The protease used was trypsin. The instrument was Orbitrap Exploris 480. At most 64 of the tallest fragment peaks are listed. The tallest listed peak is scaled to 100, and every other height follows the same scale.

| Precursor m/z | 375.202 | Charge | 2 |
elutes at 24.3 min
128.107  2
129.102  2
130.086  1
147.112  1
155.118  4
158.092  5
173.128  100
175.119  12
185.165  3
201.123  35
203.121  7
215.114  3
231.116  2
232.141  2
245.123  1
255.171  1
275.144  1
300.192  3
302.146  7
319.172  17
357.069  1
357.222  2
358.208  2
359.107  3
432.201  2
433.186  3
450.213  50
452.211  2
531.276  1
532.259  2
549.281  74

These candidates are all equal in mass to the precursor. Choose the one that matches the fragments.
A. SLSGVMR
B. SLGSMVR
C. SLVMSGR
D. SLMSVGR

Candidate C.

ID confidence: 0.95
Fragment assignments: 158.092: y1-NH3; 173.128: a2; 175.119: y1; 201.123: b2; 203.121: internal VM-CO; 215.114: y2-NH3; 231.116: internal VM; 232.141: y2; 275.144: y5^2; 300.192: b3; 302.146: y3-NH3; 319.172: y3; 432.201: y4-H2O; 433.186: y4-NH3; 450.213: y4; 531.276: y5-H2O; 532.259: y5-NH3; 549.281: y5